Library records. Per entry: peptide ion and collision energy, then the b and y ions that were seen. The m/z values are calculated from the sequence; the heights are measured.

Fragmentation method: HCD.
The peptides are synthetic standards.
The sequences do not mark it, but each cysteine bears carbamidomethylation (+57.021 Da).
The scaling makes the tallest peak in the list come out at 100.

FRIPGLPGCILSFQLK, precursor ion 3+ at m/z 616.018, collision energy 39
147.113 13 y1+
260.197 20 y2+
268.166 6 y4++
286.171 3 b5++
304.177 21 b2+
388.255 11 y3+
391.240 2 b7++
417.261 12 b3+
499.766 2 b9++
535.324 19 y4+
571.335 53 b5+
581.818 6 y10++
622.356 46 y5+
684.419 100 b6+
735.440 47 y6+
838.493 18 b8+
848.524 15 y7+
998.524 16 b9+
1008.555 6 y8+
1065.576 12 y9+
1111.608 4 b10+
1162.629 3 y10+

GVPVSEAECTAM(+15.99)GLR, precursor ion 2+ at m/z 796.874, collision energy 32
175.119 16 y1+
254.150 16 b3+
345.224 10 y3+
492.260 10 y4+
563.297 7 y5+
664.345 18 y6+
718.829 60 y13++
824.375 32 y7+
953.418 36 y8+
1024.455 42 y9+
1153.498 17 y10+
1240.530 100 y11+
1339.598 19 y12+
1418.629 6 b14+
1436.651 7 y13+

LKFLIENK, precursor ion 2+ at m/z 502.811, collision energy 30
147.113 5 y1+
242.186 23 b2+
261.156 37 y2+
389.255 13 b3+
390.198 16 y3+
446.269 25 y7++
502.339 6 b4+
503.282 29 y4+
615.423 2 b5+
616.366 25 y5+
744.465 2 b6+
763.435 100 y6+
891.530 8 y7+

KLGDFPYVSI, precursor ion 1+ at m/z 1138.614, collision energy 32
299.208 13 b3+
318.202 10 y3+
414.235 45 b4+
561.303 100 b5+
578.318 52 y5+
658.356 10 b6+
725.387 36 y6+
821.419 46 b7+
920.488 89 b8+
1007.520 23 b9+

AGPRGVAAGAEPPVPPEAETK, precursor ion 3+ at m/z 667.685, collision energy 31
129.066 2 b2+
147.113 4 y1+
248.160 8 y2+
369.206 8 b9++
382.220 2 b4+
386.198 17 y7++
404.725 4 b10++
448.240 2 y4+
469.246 3 b11++
484.258 4 y9++
517.773 4 b12++
532.785 100 y10++
538.310 2 b6+
566.299 2 b13++
609.347 4 b7+
674.336 5 y6+
680.384 6 b8+
737.405 15 b9+
771.388 62 y7+
808.442 20 b10+
870.457 5 y8+
937.485 83 b11+
967.509 18 y9+
1064.562 21 y10+
1230.659 2 b14+

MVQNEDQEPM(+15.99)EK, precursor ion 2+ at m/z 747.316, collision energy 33
147.113 6 y1+
231.116 23 b2+
276.155 7 y2+
359.175 16 b3+
423.191 6 y3+
473.218 3 b4+
520.244 100 y4+
602.260 6 b5+
632.262 7 y10++
649.286 15 y5+
717.287 2 b6+
777.345 12 y6+
892.372 23 y7+
974.388 2 b8+
1021.414 13 y8+
1071.441 14 b9+
1135.457 28 y9+
1263.516 10 y10+

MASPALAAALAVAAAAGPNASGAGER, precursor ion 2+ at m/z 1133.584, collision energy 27
175.119 4 y1+
290.117 1 b3+
361.183 5 y3+
432.220 1 y4+
458.207 3 b5+
489.242 6 y5+
571.291 9 b6+
576.274 7 y6+
642.328 11 b7+
647.311 3 y7+
713.365 15 b8+
784.402 24 b9+
858.406 36 y9+
897.486 23 b10+
915.428 100 y10+
968.523 26 b11+
986.465 61 y11+
1057.502 52 y12+
1067.592 21 b12+
1128.539 57 y13+
1138.629 15 b13+
1199.576 64 y14+
1209.666 11 b14+
1280.703 8 b15+
1298.645 40 y15+
1351.740 5 b16+
1369.682 37 y16+
1408.762 2 b17+
1482.766 19 y17+
1553.803 12 y18+
1624.840 11 y19+
1695.877 7 y20+
1808.961 1 y21+

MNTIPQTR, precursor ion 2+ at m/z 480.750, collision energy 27
175.119 1 y1+
246.091 16 b2+
251.143 4 y4++
347.138 19 b3+
404.225 1 y3+
460.222 1 b4+
501.278 100 y4+
614.362 11 y5+
715.410 26 y6+
829.453 11 y7+

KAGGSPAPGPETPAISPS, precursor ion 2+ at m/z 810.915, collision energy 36
106.050 1 y1+
200.139 1 b2+
203.103 100 y2+
290.135 36 y3+
401.214 4 b5+
475.241 1 b11++
498.267 1 b6+
525.764 5 b12++
569.304 24 b7+
571.309 5 y6+
574.291 2 b13++
609.809 4 b14++
666.357 3 b8+
709.867 1 b16++
723.378 7 b9+
758.394 2 b17++
949.474 7 b11+
1050.521 12 b12+
1052.526 4 y11+
1218.611 6 b14+
1220.616 2 y13+
1331.695 4 b15+
1418.727 3 b16+

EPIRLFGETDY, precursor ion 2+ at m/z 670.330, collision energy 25
182.081 100 y1+
227.103 2 b2+
297.108 98 y2+
398.156 52 y3+
471.756 2 b8++
496.288 6 b4+
522.280 2 b9++
527.198 4 y4+
579.793 9 b10++
584.220 17 y5+
605.809 7 y10++
609.372 9 b5+
731.288 11 y6+
756.440 19 b6+
813.462 5 b7+
844.372 2 y7+
942.504 23 b8+
1000.473 11 y8+
1043.552 18 b9+
1113.557 3 y9+
1158.579 23 b10+

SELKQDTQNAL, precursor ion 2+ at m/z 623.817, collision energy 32
132.102 18 y1+
203.139 30 y2+
217.082 100 b2+
317.182 7 y3+
330.166 15 b3+
351.177 1 b6++
401.701 9 b7++
445.241 3 y4+
458.261 5 b4+
465.730 14 b8++
522.751 30 b9++
558.270 44 b10++
586.320 19 b5+
701.346 23 b6+
802.394 23 b7+
917.469 13 y8+
930.453 34 b8+
1030.553 10 y9+
1044.496 13 b9+
1115.533 4 b10+

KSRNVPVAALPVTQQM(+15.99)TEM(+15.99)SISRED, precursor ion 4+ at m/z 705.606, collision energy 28
134.045 6 y1+
263.087 2 y2+
341.703 3 b6++
378.565 2 b11+++
391.238 9 b7++
419.188 9 y3+
426.756 17 b8++
427.190 3 y7++
445.270 2 b13+++
462.275 70 b9++
491.711 3 y8++
506.221 38 y4+
518.817 100 b10++
530.642 3 b15+++
542.235 4 y9++
567.343 10 b11++
579.654 7 b16+++
585.347 7 b5+
615.753 2 y10++
616.877 24 b12++
619.305 10 y5+
667.401 12 b13++
679.782 4 y11++
705.363 11 b19+++
706.337 98 y6+
731.430 16 b14++
743.811 3 y12++
781.468 4 b7+
794.335 4 y13++
795.460 13 b15++
853.372 21 y7+
868.977 5 b16++
892.396 25 y15++
923.542 15 b9+
948.938 2 y16++
982.415 10 y8+
984.023 4 b18++
1036.626 23 b10+
1083.462 14 y9+
1101.056 2 b20++
1230.498 5 y10+
1358.556 2 y11+

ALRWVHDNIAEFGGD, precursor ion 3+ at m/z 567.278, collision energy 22
134.045 52 y1+
185.128 2 b2+
191.066 40 y2+
248.088 18 y3+
395.156 8 y4+
439.735 14 b7++
496.757 6 b8++
553.299 18 b9++
588.817 24 b10++
653.339 100 b11++
726.873 50 b12++
755.383 68 b13++
783.894 60 b14++
878.463 24 b7+